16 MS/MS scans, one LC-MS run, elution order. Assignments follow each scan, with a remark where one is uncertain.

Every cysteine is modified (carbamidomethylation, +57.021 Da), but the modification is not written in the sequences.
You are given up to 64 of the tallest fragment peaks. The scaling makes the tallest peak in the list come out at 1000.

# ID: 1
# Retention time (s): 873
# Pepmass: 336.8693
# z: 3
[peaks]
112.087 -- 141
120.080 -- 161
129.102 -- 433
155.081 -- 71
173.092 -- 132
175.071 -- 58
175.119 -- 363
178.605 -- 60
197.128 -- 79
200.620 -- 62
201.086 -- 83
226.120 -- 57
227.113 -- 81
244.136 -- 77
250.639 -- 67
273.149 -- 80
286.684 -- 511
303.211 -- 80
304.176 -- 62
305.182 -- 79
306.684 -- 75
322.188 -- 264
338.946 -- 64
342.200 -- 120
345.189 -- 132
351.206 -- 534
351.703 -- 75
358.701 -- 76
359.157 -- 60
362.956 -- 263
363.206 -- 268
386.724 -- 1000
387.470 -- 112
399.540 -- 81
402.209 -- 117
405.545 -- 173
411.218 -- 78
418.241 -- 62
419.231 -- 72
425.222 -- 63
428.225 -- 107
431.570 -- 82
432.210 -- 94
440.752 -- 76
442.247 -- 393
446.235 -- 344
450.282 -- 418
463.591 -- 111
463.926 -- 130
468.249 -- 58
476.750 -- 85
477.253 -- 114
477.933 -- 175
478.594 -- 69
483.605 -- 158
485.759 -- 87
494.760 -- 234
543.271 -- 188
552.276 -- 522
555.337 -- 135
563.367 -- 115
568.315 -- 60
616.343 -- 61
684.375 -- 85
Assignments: 303.211 y2, 450.282 y3, 563.367 y4, 244.136 b2, 345.189 b3, 446.235 b4, 129.102 y1-H2O, 227.113 b2-NH3, 428.225 b4-H2O, 418.241 a4, 112.087 Imm-R-NH3, 120.080 Imm-F
Leading candidate: SRTTLFRK - 90%
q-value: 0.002; Stretches of unproven order: S1-R2, R7-K8

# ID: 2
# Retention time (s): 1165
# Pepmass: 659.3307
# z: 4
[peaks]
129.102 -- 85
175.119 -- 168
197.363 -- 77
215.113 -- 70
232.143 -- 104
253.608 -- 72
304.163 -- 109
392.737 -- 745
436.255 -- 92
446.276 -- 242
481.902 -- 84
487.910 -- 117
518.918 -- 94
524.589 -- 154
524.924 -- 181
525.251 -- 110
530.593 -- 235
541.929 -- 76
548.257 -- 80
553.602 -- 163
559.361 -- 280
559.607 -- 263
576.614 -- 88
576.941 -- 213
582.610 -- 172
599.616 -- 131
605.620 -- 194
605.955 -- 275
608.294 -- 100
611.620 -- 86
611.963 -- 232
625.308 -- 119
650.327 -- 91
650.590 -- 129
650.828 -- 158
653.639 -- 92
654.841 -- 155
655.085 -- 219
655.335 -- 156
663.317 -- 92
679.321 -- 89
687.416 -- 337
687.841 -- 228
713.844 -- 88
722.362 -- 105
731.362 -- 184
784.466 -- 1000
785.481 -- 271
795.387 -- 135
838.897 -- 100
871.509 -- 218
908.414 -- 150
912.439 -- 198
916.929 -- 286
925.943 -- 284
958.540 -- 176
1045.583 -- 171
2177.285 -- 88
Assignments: 175.119 y1, 232.143 y2, 446.276 y4, 559.361 y5, 687.416 y7, 784.466 y8, 392.737 y8²⁺, 871.509 y9, 436.255 y9²⁺, 958.540 y10, 1045.583 y11, 625.308 b5, 687.841 b13²⁺, 731.362 b14²⁺, 487.910 b14³⁺, 795.387 b15²⁺, 530.593 b15³⁺, 838.897 b16²⁺, 559.607 b16³⁺, 925.943 b18²⁺, 215.113 y2-NH3, 608.294 b5-NH3, 679.321 b6-NH3, 722.362 b14-H2O²⁺, 916.929 b18-H2O²⁺, 654.841 parent-H2O⁴⁺, 655.085 parent-NH3⁴⁺, 655.335 parent-NH3⁴⁺ M+1
Leading candidate: QPQRDASPGRGSHSQSSSPGALTLGR - 90%
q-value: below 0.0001; Protein's organism: Mus musculus; Stretches of unproven order: Q1-D5, A6-H13, G20-A21, T23-L24

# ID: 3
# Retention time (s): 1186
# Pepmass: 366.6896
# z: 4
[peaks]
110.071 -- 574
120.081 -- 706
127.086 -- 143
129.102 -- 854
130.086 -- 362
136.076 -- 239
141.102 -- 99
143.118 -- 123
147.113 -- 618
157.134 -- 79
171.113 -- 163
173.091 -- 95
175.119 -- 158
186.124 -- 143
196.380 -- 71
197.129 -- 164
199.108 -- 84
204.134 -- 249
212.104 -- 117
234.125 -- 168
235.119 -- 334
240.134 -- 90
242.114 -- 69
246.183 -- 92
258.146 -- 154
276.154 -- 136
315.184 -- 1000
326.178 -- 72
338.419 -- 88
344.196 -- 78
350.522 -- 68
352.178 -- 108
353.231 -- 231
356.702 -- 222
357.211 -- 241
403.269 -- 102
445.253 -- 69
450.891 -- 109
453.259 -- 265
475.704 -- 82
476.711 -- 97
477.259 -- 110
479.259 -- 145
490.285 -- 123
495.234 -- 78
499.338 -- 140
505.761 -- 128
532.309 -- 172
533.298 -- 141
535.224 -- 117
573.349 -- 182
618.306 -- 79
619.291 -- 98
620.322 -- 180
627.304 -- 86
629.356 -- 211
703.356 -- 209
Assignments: 147.113 y1, 204.134 y2, 479.259 y4, 240.134 y4²⁺, 703.356 y6, 352.178 y6²⁺, 235.119 y6³⁺, 477.259 y8²⁺, 505.761 y9²⁺, 627.304 y11²⁺, 450.891 y12³⁺, 338.419 y12⁴⁺, 129.102 y1-H2O, 130.086 y1-NH3, 186.124 y2-H2O, 618.306 y11-H2O²⁺, 535.224 internal-PNEGH, 110.071 Imm-H, 120.081 Imm-F
Leading candidate: IPNEGHISHFQGK - 99%
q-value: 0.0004; Stretches of unproven order: N3-E4, H6-I7, S8-H9, F10-Q11

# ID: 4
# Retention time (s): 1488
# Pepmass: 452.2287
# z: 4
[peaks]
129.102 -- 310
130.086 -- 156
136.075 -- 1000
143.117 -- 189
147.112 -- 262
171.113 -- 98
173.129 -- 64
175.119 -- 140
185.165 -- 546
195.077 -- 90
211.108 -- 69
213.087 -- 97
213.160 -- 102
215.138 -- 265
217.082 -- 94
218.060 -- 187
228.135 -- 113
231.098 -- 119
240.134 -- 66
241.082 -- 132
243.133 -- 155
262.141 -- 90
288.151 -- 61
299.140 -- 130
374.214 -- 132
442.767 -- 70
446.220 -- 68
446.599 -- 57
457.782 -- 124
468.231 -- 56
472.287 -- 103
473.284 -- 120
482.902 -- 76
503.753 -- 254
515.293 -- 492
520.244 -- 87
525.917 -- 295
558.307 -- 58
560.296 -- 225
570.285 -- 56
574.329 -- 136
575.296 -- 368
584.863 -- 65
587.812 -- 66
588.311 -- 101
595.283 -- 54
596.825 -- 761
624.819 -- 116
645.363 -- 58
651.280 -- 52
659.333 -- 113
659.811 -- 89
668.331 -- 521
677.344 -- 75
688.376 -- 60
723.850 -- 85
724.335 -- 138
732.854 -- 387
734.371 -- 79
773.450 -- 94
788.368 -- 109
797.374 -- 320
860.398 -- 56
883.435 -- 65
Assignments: 147.112 y1, 262.141 y2, 468.231 y7²⁺, 503.753 y8²⁺, 560.296 y9²⁺, 624.819 y10²⁺, 668.331 y11²⁺, 732.854 y12²⁺, 797.374 y13²⁺, 213.160 b2, 129.102 y1-H2O, 130.086 y1-NH3, 659.333 y11-H2O²⁺, 723.850 y12-H2O²⁺, 724.335 y12-NH3²⁺, 788.368 y13-H2O²⁺, 185.165 a2
Leading candidate: VLEESELARKEEMDK - 99%
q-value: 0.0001; Stretches of unproven order: V1-L2, R9-M13

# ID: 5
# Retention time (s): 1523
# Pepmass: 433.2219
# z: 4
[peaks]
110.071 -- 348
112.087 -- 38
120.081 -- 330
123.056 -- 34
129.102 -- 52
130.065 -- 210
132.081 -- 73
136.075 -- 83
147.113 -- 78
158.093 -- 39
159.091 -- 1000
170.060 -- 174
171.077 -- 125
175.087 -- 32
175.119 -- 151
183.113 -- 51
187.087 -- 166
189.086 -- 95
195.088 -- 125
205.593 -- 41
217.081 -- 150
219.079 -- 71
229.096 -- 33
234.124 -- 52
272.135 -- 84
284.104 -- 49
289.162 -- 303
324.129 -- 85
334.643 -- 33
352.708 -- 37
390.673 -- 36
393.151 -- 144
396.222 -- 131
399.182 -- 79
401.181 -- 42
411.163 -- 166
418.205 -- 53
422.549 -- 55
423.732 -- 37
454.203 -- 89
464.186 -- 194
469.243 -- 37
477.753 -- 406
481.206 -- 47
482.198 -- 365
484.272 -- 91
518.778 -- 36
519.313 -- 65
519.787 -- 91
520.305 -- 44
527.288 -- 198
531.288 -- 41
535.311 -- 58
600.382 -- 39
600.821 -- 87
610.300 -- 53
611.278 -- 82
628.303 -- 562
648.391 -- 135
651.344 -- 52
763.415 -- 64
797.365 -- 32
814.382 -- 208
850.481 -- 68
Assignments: 175.119 y1, 352.708 y5²⁺, 396.222 y6²⁺, 477.753 y7²⁺, 527.288 y8²⁺, 600.821 y9²⁺, 651.344 y10²⁺, 158.093 y1-NH3, 469.243 y7-NH3²⁺, 518.778 y8-NH3²⁺, 284.104 b2-NH3, 110.071 Imm-H, 112.087 Imm-R-NH3, 120.081 Imm-F, 136.075 Imm-Y, 159.091 Imm-W
Leading candidate: WNQTFVYSHVHRR - 99%
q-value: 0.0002; Stretches of unproven order: W1-Q3, H9-R12

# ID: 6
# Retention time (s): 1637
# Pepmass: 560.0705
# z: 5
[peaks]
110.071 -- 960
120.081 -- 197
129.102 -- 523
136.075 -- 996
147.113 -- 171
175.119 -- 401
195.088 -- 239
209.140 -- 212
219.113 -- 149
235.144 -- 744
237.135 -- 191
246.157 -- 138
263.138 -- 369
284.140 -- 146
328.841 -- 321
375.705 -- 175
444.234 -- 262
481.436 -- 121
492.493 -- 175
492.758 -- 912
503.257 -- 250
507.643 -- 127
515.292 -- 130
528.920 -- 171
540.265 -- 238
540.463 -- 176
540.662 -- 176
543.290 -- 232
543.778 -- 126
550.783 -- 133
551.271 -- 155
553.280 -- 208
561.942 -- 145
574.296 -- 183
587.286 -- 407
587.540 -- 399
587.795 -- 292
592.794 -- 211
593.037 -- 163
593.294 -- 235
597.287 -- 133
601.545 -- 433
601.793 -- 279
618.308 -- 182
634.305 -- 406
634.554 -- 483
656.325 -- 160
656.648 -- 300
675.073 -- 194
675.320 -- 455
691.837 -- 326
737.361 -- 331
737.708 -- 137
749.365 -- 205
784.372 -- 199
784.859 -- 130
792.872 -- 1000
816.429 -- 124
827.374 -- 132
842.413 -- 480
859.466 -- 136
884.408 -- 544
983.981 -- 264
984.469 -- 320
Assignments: 175.119 y1, 375.705 y6²⁺, 444.234 y7²⁺, 492.758 y8²⁺, 328.841 y8³⁺, 618.308 y10²⁺, 691.837 y11²⁺, 749.365 y12²⁺, 792.872 y13²⁺, 528.920 y13³⁺, 842.413 y14²⁺, 561.942 y14³⁺, 983.981 y16²⁺, 656.325 y16³⁺, 481.436 y21⁵⁺, 507.643 y22⁵⁺, 263.138 b2, 784.372 y13-NH3²⁺, 235.144 a2, 195.088 internal-GH, 284.140 internal-PW, 110.071 Imm-H, 120.081 Imm-F, 136.075 Imm-Y
Leading candidate: VYMGHGGKPWVSDFNHPHYQAGRR - 90%
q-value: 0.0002; Protein's organism: Mus musculus; Stretches of unproven order: V1-Y2, G4-K8, P9-W10, N15-H16, Y19-R23

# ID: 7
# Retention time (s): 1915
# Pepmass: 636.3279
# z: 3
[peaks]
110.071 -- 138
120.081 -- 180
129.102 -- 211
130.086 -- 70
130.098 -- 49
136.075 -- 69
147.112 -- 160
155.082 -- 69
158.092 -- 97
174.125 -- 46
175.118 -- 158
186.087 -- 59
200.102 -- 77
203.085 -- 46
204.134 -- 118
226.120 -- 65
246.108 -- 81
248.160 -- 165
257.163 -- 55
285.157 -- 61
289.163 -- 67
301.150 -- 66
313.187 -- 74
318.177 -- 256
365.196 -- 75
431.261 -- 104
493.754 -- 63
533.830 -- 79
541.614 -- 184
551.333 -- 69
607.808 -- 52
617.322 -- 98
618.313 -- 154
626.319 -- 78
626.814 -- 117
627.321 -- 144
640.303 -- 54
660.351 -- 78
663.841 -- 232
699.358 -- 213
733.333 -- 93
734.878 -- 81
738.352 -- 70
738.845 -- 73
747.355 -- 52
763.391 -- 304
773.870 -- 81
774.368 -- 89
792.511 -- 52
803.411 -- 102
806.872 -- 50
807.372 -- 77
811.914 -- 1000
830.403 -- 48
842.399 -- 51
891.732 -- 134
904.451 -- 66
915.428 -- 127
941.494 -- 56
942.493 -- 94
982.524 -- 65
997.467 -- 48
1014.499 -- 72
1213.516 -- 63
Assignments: 175.118 y1, 493.754 y8²⁺, 663.841 y12²⁺, 699.358 y13²⁺, 734.878 y14²⁺, 763.391 y15²⁺, 811.914 y16²⁺, 541.614 y16³⁺, 904.451 y18²⁺, 285.157 b3, 158.092 y1-NH3, 626.319 y11-H2O²⁺, 626.814 y11-NH3²⁺, 129.102 a2, 257.163 a3, 200.102 internal-GAA, 226.120 internal-PGA, 627.321 y11-NH3²⁺ M+1
Leading candidate: VGQPGAAGPVSPMCPGRIR - 90%
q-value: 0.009; Protein's organism: Mus musculus; Stretches of unproven order: G2-Q3, G8-S11, P12-I18

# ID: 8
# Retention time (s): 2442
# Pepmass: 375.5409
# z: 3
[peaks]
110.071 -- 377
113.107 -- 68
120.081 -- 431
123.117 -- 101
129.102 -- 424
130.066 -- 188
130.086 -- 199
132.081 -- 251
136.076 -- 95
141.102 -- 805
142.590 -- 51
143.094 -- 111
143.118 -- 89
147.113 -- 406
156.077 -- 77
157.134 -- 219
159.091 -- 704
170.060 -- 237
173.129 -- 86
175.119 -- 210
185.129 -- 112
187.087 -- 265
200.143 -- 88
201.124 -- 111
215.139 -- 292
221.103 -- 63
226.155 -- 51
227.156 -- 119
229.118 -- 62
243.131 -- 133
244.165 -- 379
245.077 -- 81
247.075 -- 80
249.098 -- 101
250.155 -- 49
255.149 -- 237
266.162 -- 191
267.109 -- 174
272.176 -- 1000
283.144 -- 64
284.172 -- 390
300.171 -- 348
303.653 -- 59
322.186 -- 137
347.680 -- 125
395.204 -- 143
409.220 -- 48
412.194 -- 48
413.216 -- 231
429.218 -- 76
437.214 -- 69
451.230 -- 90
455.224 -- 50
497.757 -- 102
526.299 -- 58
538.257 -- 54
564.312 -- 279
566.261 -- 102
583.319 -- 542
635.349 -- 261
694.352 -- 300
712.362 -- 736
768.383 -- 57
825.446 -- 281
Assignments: 147.113 y1, 284.172 y2, 142.590 y2²⁺, 413.216 y3, 526.299 y4, 583.319 y5, 712.362 y6, 825.446 y7, 300.171 b2, 129.102 y1-H2O, 130.086 y1-NH3, 266.162 y2-H2O, 395.204 y3-H2O, 694.352 y6-H2O, 347.680 y6-H2O²⁺, 497.757 y8-NH3²⁺, 272.176 a2, 249.098 internal-EH-H2O, 267.109 internal-EH, 437.214 internal-GIEH, 110.071 Imm-H, 159.091 Imm-W
Leading candidate: LWIEGIEHK - 98%
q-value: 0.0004; Stretches of unproven order: L1-W2

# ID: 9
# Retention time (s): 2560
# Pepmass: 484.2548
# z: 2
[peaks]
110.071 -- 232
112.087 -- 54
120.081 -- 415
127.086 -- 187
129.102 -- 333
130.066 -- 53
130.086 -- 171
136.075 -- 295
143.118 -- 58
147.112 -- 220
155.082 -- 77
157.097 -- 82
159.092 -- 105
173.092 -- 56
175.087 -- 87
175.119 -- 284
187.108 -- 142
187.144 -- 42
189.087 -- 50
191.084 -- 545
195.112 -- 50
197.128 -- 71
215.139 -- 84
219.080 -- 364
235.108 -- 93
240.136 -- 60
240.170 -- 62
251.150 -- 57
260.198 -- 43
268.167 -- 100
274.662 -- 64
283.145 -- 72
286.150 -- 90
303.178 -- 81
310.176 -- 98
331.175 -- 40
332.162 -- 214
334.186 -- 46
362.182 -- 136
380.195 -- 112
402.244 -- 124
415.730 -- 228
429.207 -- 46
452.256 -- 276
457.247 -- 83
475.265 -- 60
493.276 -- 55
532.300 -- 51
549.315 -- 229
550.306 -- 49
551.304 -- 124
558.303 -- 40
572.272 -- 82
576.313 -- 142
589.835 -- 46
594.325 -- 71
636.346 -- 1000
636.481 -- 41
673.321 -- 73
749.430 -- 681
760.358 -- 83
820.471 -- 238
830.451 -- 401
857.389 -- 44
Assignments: 175.119 y1, 303.178 y2, 402.244 y3, 549.315 y4, 636.346 y5, 749.430 y6, 820.471 y7, 219.080 b2, 332.162 b3, 286.150 y2-NH3, 155.082 b2-CH4SO, 268.167 b3-CH4SO, 191.084 a2, 452.256 parent-CH4SO²⁺, 235.108 internal-SF, 112.087 Imm-R-NH3, 120.081 Imm-F
Leading candidate: M[Oxidation]ALSFVQR - 99%
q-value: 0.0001; Stretches of unproven order: none
Probable second peptide in the scan: EIHLTPSTDFYK (3+), giving 147.112 y1, 310.176 y2, 380.195 b3, 457.247 y3, 493.276 b4, 572.272 y4, 594.325 b5, 673.321 y5

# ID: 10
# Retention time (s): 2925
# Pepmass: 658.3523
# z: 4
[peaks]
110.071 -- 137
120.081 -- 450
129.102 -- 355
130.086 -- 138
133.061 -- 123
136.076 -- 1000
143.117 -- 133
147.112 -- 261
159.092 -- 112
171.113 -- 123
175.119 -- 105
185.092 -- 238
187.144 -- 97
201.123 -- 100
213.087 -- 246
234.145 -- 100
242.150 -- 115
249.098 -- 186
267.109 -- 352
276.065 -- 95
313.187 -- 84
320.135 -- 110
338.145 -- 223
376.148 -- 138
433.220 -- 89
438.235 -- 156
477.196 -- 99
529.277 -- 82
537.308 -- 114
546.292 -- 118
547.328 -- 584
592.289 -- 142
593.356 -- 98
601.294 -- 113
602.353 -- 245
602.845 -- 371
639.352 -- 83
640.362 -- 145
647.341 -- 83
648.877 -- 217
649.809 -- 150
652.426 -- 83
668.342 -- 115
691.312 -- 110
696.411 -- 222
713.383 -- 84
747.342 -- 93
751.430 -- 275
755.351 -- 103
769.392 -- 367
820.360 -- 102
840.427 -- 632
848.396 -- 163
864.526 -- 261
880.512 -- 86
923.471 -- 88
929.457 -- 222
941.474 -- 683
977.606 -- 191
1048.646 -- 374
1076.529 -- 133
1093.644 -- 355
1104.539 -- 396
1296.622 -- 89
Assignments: 147.112 y1, 652.426 y5, 1093.644 y10, 547.328 y10²⁺, 696.411 y13²⁺, 929.457 b8, 1076.529 b9, 1296.622 b11, 769.392 b13²⁺, 129.102 y1-H2O, 130.086 y1-NH3, 602.353 y11-H2O²⁺, 602.845 y11-NH3²⁺, 110.071 Imm-H, 120.081 Imm-F, 136.076 Imm-Y
Leading candidate: LKDDQTLDFYGIQPGSTVHVLRK - 90%
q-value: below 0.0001; Stretches of unproven order: L1-D8, I12-Q13, P14-V18, H19-R22
Probable second peptide in the scan: DPYTATMVGFSK (2+), giving 213.087 b2, 234.145 y2, 376.148 b3, 438.235 y4, 477.196 b4, 537.308 y5, 668.342 y6, 840.427 y8, 941.474 y9, 1104.539 y10

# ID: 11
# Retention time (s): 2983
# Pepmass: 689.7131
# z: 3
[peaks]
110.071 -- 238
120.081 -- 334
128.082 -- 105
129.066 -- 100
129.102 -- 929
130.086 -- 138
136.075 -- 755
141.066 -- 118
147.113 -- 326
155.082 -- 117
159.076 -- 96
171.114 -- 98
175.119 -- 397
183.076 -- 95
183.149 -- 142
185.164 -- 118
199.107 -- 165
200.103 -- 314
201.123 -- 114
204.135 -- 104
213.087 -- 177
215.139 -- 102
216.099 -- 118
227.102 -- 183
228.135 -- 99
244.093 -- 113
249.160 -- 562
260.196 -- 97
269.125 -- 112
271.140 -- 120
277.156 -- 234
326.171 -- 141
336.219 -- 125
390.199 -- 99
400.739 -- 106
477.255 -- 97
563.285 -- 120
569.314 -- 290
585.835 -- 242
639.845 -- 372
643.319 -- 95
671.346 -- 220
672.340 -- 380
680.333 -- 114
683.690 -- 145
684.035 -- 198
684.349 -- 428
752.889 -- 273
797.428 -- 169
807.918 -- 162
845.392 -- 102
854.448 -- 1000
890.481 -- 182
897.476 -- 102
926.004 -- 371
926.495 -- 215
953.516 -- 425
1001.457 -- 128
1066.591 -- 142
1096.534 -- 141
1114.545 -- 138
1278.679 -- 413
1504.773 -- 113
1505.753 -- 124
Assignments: 175.119 y1, 336.219 y5²⁺, 400.739 y6²⁺, 585.835 y10²⁺, 200.103 b2, 271.140 b3, 897.476 b8, 890.481 b16²⁺, 926.004 y16-NH3²⁺, 183.076 b2-NH3, 684.035 parent-NH3³⁺
Leading candidate: AQALLERDGLAEEVQRLR - 90%
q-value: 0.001; Protein's organism: Mus musculus; Stretches of unproven order: A1-Q2, L4-D8, G9-E12, V14-R16
Probable second peptide in the scan: YLGTQPEPDIVGLDSGHIR (3+), giving 277.156 b2, 563.285 b5, 569.314 y5, 797.428 y7, 854.448 y8, 953.516 y9, 1001.457 b9, 1114.545 b10, 1278.679 y12, 1504.773 y14

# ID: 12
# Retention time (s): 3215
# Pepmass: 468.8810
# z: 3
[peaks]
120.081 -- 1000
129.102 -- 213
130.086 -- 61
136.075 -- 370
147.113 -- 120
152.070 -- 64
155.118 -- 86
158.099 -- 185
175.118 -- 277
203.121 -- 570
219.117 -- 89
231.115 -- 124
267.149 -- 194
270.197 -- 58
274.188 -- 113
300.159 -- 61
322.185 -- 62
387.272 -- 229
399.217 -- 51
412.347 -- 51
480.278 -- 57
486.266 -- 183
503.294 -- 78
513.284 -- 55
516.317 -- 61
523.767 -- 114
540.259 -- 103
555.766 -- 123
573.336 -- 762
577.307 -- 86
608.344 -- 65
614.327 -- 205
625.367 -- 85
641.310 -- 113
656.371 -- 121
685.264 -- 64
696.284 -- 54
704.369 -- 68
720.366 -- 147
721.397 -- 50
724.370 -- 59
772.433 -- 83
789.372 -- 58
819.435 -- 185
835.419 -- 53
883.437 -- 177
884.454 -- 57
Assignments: 175.118 y1, 274.188 y2, 387.272 y3, 516.317 y4, 573.336 y5, 720.366 y6, 883.437 y7, 231.115 b2, 685.264 b6, 656.371 y6-CH4SO, 819.435 y7-CH4SO, 203.121 a2, 136.075 Imm-Y
Leading candidate: MVSGM[Oxidation]YM[Oxidation]GELVR - 95%; else M[Oxidation]VSGMYM[Oxidation]GELVR - 5%
Positional isomers that this scan does not fully resolve.
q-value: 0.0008; Protein's organism: Mus musculus; Stretches of unproven order: M1-V2, S3-M5

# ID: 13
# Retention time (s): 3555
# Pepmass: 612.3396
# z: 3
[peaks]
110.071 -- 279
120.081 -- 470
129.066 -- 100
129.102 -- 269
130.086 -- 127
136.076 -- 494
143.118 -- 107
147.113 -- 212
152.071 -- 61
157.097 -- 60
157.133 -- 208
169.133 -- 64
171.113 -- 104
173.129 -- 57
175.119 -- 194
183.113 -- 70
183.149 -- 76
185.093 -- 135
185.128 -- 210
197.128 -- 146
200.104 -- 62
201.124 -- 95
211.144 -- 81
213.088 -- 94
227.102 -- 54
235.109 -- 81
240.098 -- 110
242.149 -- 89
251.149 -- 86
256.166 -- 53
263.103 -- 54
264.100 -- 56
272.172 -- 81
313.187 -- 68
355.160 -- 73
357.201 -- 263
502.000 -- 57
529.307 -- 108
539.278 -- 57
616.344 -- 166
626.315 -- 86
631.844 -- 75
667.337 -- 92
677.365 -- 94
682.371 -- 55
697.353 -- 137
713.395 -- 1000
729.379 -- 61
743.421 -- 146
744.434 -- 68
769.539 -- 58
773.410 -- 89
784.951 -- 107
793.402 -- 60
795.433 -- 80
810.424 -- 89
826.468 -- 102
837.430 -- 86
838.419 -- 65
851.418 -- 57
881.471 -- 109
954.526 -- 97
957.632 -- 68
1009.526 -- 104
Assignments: 175.119 y1, 272.172 y2, 529.307 y5, 616.344 y6, 713.395 y7, 357.201 y7²⁺, 826.468 y8, 954.526 y9, 185.128 b2, 256.166 b3, 697.353 b7, 810.424 b8, 881.471 b9, 1009.526 b10, 793.402 b8-NH3, 157.133 a2, 313.187 internal-QLA, 355.160 internal-PEQ, 539.278 internal-PEQLA, 667.337 internal-PEQLAQ
Leading candidate: ALASPEQLAQLPSSGLPR - 99%
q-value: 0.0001; Protein's organism: Mus musculus; Stretches of unproven order: A1-L2, S4-Q7, S14-L16

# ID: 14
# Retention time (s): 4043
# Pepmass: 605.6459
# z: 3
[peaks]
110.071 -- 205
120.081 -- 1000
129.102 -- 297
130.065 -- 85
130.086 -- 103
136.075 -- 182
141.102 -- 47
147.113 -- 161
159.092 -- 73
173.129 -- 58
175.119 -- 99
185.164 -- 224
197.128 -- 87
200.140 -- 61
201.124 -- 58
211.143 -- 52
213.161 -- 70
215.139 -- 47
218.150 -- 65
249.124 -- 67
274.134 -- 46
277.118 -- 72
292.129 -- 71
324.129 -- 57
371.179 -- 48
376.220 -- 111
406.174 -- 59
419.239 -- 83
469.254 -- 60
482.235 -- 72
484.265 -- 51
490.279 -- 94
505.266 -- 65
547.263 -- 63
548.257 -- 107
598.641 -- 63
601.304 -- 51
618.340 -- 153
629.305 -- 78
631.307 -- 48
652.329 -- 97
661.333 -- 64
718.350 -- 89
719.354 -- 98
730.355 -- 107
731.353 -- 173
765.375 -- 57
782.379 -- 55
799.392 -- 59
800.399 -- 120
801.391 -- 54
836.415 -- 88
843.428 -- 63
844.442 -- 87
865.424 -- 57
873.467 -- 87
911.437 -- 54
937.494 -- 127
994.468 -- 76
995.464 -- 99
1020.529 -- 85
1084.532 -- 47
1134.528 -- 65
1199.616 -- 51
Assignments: 175.119 y1, 419.239 y3, 490.279 y4, 618.340 y5, 765.375 y6, 836.415 y7, 1084.532 y9, 213.161 b2, 376.220 b3, 873.467 y8-CH4SO, 1020.529 y9-CH4SO, 601.304 b5-NH3, 185.164 a2, 406.174 internal-YQN, 120.081 Imm-F, 136.075 Imm-Y
Leading candidate: LVYQNIFTAM[Oxidation]QAMIR - 99%
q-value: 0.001; Stretches of unproven order: L1-V2, Q4-I6, F7-T8, M13-I14

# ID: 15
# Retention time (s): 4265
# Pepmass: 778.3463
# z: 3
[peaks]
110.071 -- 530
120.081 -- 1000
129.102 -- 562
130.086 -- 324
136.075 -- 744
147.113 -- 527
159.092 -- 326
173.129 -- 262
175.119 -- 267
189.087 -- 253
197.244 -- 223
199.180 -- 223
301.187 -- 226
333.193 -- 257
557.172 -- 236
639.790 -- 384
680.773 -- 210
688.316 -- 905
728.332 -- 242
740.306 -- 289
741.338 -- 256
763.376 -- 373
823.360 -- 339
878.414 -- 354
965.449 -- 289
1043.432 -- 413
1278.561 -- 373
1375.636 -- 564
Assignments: 147.113 y1, 333.193 y2, 763.376 y6, 878.414 y7, 965.449 y8, 1278.561 y11, 639.790 y11²⁺, 1375.636 y12, 688.316 y12²⁺, 740.306 b6, 129.102 y1-H2O, 130.086 y1-NH3, 189.087 internal-TS, 120.081 Imm-F, 159.092 Imm-W
Leading candidate: FMVQSM[Oxidation]FAPPDTSDMEAVWK - 50%; else FM[Oxidation]VQSMFAPPDTSDMEAVWK - 40%
Positional isomers that this scan does not fully resolve.
Protein's organism: Mus musculus

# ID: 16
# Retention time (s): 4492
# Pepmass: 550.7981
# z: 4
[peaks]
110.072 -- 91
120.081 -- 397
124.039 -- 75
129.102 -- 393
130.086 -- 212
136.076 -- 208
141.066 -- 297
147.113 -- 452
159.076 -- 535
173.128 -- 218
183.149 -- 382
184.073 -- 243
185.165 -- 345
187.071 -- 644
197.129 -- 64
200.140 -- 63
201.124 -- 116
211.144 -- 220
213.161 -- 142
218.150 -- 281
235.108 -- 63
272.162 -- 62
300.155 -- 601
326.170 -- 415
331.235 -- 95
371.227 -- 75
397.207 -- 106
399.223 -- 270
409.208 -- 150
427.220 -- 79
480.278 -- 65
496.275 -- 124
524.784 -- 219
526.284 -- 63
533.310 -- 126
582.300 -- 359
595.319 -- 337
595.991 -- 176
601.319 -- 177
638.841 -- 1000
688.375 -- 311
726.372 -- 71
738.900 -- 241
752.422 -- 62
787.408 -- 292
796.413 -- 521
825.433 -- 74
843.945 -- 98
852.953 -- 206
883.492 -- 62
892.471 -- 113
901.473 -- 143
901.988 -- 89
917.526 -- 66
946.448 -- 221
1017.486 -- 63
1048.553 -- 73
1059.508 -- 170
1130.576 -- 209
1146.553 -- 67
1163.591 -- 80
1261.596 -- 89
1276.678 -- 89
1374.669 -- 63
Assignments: 147.113 y1, 218.150 y2, 331.235 y3, 533.310 y5, 917.526 y8, 1048.553 y9, 524.784 y9²⁺, 1163.591 y10, 582.300 y10²⁺, 1276.678 y11, 638.841 y11²⁺, 688.375 y12²⁺, 738.900 y13²⁺, 796.413 y14²⁺, 852.953 y15²⁺, 901.473 y16²⁺, 601.319 y16³⁺, 187.071 b2, 300.155 b3, 399.223 b4, 496.275 b5, 825.433 b8, 129.102 y1-H2O, 130.086 y1-NH3, 200.140 y2-H2O, 201.124 y2-NH3, 787.408 y7-NH3, 1146.553 y10-NH3, 843.945 y15-H2O²⁺, 892.471 y16-H2O²⁺, 159.076 a2, 272.162 a3, 371.227 a4, 183.149 internal-PL-CO, 185.165 internal-LV-CO, 197.129 internal-VP, 211.144 internal-PL, 213.161 internal-LV, 326.170 internal-PLD, 427.220 internal-PLDT, 526.284 internal-PLDTV
Leading candidate: GELVPLDTVLDMLRDAMLAK - 99%
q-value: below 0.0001; Protein's organism: Mus musculus; Stretches of unproven order: G1-E2, L13-D15, A16-M17

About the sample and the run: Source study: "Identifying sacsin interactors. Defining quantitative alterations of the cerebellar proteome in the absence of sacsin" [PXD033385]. Organisms in this study: Homo sapiens and Mus musculus. The study asks what sacsin, the protein lost in the neurodegenerative ataxia ARSACS, does in neurons. Endogenous sacsin was immunoprecipitated from SH-SY5Y cells differentiated into neurons, with SACS knockout cells as the negative control, to find its interactors. Label-free proteomics compared cerebella of 5-month-old Sacs knockout and wild-type mice (3 each, each injected twice). Recorded for this sample: strain: C57BL/6; material: cerebellum; genotype: wild type; extract: whole tissue lysate (8 M urea); method: Orbitrap Exploris 480. Digestion protease: trypsin. The technique used to fragment the peptides was HCD.